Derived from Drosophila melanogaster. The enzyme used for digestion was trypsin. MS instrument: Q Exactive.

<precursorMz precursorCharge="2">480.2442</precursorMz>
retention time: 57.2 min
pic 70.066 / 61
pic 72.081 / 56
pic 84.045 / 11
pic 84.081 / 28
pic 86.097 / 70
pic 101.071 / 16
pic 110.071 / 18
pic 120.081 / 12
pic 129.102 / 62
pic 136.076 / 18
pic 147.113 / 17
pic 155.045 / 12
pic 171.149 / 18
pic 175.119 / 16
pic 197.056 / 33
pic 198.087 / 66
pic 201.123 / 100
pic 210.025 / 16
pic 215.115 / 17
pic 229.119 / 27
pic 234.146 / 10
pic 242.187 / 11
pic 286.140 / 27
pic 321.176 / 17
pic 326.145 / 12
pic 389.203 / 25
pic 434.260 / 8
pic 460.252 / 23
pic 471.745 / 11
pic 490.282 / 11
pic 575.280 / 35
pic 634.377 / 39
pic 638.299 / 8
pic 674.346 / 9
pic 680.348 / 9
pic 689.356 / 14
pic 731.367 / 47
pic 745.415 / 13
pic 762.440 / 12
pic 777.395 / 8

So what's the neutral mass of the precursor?
958.474 Da, where the mass equals 2 times (m/z − 1.00728).

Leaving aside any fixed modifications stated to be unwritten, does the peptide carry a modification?
No, nothing to report.

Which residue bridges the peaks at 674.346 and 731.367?
They sit 57.021 apart, and that matches glycine (G) (residue mass 57.021).

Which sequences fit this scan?
DLGVDTSPR
Confidence: very high

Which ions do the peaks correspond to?
- y1, 175.119
- y4, 460.252
- y5, 575.280
- y6, 674.346
- y7, 731.367
- b2, 229.119
- b3, 286.140
- a2, 201.123
- P immonium, 70.066
- V immonium, 72.081
- L/I immonium, 86.097

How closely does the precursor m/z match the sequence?
Taking 480.2433 as the calculated m/z, the error equals +2.0 ppm.

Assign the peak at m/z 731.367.
The m/z 731.367 peak is y7, meaning the last 7 residues (GVDTSPR), charge 1+.

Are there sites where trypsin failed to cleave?
Count: 0.

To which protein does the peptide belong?
Electron transfer flavoprotein subunit beta (Etfb, Q8MR58), residues 212 to 220.